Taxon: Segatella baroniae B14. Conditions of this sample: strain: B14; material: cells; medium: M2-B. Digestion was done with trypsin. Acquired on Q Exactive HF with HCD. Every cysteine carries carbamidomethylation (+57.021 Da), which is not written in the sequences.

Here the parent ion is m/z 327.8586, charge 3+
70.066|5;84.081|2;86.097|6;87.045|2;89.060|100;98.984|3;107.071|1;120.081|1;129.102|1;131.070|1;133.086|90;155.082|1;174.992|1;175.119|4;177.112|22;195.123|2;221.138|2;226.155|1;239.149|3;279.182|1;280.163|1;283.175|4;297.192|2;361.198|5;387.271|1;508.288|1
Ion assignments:
175.119,y1
361.198,y2
226.155,b2
297.192,b3
508.288,b5
279.182,b3-H2O
280.163,b3-NH3
70.066,imm. P
84.081,imm. K-NH3
86.097,imm. L/I
Proposed sequence: KPAPNIWR
Estimated confidence: 0.90
Monoisotopic mass: 980.5556 Da; Error: -1.6 ppm; Explained intensity: 11%; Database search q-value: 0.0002; Protein match: non-reducing end alpha-L-arabinofuranosidase (PBR_2496, D8DZD6); Residues whose order the peaks leave open: K1-P2, P4-N5